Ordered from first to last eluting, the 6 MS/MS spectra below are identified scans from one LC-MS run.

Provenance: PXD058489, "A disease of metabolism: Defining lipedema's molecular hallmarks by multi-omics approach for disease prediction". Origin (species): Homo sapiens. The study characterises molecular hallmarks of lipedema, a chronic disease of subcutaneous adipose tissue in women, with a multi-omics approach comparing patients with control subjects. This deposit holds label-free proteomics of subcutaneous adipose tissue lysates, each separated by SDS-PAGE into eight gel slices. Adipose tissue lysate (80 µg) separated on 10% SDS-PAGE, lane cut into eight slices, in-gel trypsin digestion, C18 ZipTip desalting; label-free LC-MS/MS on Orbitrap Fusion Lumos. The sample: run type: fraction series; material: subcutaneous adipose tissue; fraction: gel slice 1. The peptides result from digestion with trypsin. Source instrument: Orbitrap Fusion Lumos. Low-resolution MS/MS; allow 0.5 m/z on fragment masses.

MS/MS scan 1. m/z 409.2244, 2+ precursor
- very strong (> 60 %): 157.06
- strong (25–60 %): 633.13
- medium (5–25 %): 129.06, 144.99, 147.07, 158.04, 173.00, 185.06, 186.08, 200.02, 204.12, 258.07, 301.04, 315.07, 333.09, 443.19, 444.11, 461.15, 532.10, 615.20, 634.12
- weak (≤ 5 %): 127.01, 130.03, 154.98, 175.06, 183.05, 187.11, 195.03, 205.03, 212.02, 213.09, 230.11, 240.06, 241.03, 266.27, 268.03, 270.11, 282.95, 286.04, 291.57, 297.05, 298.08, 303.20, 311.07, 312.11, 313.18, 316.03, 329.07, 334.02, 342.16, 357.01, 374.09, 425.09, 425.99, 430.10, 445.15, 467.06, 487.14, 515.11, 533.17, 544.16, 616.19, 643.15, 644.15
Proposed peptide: AITAQEGK 99%
Assigned peaks: 129.06 y1-H2O | 147.07 y1 | 157.06 a2 | 185.06 b2 | 204.12 y2 | 258.07 a3 | 268.03 b3-H2O | 286.04 b3 | 315.07 y3-H2O | 333.09 y3 | 443.19 y4-H2O | 444.11 y4-NH3 | 445.15 y4-NH3 iso1 | 461.15 y4 | 532.10 y5 | 533.17 y5 iso1 | 615.20 y6-H2O | 633.13 y6 | 634.12 y6 iso1

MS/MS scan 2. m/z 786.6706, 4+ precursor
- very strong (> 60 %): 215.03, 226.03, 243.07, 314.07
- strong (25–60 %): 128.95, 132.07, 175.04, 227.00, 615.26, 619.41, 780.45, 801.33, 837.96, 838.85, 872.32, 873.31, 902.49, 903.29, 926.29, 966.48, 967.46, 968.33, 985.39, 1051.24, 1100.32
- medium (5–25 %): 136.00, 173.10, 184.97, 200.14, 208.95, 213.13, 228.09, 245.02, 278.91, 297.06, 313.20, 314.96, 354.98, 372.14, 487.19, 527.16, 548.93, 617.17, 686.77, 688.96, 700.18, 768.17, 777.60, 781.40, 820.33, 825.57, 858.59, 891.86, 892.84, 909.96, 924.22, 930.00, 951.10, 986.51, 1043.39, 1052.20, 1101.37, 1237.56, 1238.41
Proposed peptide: EILNSLDKEAVKEDNLVHWERPQRPK 99%
Assigned peaks: 215.03 a2 | 243.07 b2 | 313.20 y5^2+ | 780.45 y12^2+ | 825.57 y20^3+ | 837.96 y13^2+ | 902.49 y14^2+ | 966.48 y15^2+ | 1237.56 y20^2+

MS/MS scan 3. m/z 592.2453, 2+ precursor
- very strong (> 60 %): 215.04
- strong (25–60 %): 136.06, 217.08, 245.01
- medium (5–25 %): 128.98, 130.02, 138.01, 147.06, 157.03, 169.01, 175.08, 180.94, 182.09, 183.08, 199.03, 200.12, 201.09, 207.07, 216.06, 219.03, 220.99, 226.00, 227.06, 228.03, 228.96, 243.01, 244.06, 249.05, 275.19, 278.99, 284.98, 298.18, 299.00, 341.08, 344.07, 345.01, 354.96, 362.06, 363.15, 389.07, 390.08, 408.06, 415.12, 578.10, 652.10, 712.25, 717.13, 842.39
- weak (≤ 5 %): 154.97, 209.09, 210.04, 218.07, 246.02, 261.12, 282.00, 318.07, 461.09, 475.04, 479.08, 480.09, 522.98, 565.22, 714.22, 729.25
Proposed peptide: DEYDEVAM[Oxidation]PV 99%
Assigned peaks: 136.06 Y immonium | 215.04 y2 | 217.08 a2 | 245.01 b2 | 344.07 y3-H2O | 362.06 y3 | 408.06 b3 | 415.12 y4-H2O | 652.10 b5

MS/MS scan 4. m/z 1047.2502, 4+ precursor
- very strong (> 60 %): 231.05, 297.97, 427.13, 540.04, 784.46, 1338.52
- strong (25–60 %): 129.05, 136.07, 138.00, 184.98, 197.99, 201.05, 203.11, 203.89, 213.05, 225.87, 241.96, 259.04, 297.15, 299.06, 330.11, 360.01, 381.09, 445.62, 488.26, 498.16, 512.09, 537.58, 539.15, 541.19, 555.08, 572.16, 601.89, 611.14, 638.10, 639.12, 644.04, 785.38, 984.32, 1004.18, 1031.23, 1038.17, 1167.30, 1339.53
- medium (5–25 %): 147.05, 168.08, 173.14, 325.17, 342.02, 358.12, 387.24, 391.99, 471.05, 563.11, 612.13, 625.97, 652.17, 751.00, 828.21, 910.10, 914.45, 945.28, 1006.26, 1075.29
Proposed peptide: TEEQKTEVEETAGSVPAEELVEM[Oxidation]DAEPQEAEPAKELVK 90%
Assigned peaks: 129.05 y1-H2O | 147.05 y1 | 203.11 a2 | 213.05 b2-H2O | 231.05 b2 | 360.01 b3 | 488.26 y4 | 784.46 y7 | 785.38 y7 iso1 | 828.21 b7-H2O | 945.28 b8 | 984.32 y9 | 1038.17 y29^3+ | 1338.52 y12 | 1339.53 y12 iso1

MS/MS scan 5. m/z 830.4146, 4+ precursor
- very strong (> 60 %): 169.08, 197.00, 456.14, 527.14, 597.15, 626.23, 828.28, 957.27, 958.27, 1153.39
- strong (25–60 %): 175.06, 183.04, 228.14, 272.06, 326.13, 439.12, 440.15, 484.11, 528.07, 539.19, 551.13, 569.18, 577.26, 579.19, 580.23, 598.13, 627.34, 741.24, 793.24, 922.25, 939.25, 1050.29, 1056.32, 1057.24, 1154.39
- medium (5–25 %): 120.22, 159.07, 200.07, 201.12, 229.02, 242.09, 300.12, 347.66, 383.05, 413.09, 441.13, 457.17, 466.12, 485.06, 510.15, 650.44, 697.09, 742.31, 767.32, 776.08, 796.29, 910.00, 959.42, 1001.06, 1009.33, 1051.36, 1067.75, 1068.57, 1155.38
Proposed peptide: SGTHTLPVESGDM[Oxidation]KGSFALSFPVESDVAPIAR 99%
Assigned peaks: 175.06 y1 | 347.66 b7^2+ | 383.05 b4 | 439.12 y4-NH3 | 456.14 y4 | 457.17 y4 iso1 | 466.12 b5-H2O | 484.11 b5 | 485.06 b5 iso1 | 510.15 y5-NH3 | 527.14 y5 | 597.15 b6 | 598.13 b6 iso1 | 626.23 y6 | 741.24 y7 | 742.31 y7 iso1 | 793.24 b8 | 828.28 y8 | 910.00 b18^2+ | 922.25 b9 | 957.27 y9 | 958.27 y9 iso1 | 1009.33 b10 | 1056.32 y10 | 1057.24 y10 iso1 | 1153.39 y11 | 1154.39 y11 iso1

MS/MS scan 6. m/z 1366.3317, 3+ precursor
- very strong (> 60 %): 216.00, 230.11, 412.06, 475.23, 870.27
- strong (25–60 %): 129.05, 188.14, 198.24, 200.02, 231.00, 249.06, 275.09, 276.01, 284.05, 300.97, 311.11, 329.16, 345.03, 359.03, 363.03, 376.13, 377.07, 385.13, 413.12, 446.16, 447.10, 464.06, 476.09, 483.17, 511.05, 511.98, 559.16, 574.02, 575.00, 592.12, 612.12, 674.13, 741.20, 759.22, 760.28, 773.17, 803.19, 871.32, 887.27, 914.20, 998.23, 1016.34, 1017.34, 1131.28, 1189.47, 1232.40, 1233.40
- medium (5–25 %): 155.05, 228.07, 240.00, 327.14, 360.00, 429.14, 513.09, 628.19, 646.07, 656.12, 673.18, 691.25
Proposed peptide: NTFTQVVQGNEFQNIPGEQVTEEQFTDEQGNIVTKK 90%
Assigned peaks: 216.00 b2 | 275.09 y2 | 345.03 b3-H2O | 363.03 b3 | 376.13 y3 | 464.06 b4 | 475.23 y4 | 592.12 b5 | 673.18 b6-H2O | 691.25 b6 | 759.22 y7 | 887.27 y8 | 1016.34 y9 | 1189.47 y21^2+ | 1232.40 y11 | 1233.40 y11 iso1